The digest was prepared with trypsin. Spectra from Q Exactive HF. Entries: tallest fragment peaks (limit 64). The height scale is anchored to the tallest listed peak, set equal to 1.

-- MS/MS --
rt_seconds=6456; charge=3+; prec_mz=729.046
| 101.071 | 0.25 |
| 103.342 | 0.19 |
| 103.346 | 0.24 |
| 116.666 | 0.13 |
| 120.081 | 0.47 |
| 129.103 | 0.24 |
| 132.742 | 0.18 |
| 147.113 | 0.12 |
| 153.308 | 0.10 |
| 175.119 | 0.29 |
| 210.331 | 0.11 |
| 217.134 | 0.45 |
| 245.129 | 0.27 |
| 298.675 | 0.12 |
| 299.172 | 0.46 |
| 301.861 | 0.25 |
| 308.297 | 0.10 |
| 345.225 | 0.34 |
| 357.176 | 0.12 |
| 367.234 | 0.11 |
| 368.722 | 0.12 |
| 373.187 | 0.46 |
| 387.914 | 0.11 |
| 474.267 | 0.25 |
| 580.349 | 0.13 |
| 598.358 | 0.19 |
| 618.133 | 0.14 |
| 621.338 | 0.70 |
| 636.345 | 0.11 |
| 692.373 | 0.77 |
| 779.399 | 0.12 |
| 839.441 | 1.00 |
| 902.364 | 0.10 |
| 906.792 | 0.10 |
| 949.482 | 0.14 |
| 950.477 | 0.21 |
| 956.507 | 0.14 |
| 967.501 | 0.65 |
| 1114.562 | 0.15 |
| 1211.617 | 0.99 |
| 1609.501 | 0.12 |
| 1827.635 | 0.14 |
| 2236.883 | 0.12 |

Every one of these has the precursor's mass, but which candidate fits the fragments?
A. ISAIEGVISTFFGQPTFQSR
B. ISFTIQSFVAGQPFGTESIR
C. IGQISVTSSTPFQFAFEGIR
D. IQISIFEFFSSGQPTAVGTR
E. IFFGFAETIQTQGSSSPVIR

Answer: C, IGQISVTSSTPFQFAFEGIR. Looking at matched b and y ions, we get 1 for A, 1 for B, 11 for C, 1 for D and 1 for E.

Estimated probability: 0.99
Fragment ions: 101.07 [immonium Q] | 120.08 [immonium F] | 175.12 [y1] | 217.13 [int. PF-28] | 245.13 [int. PF] | 299.17 [b3] | 345.23 [y3] | 373.19 [int. PFQ] | 474.27 [y4] | 580.35 [b6-18] | 598.36 [b6] | 621.34 [y5] | 692.37 [y6] | 839.44 [y7] | 949.48 [y8-18] | 950.48 [y8-17] | 956.51 [b10-18] | 967.50 [y8] | 1114.56 [y9] | 1211.62 [y10]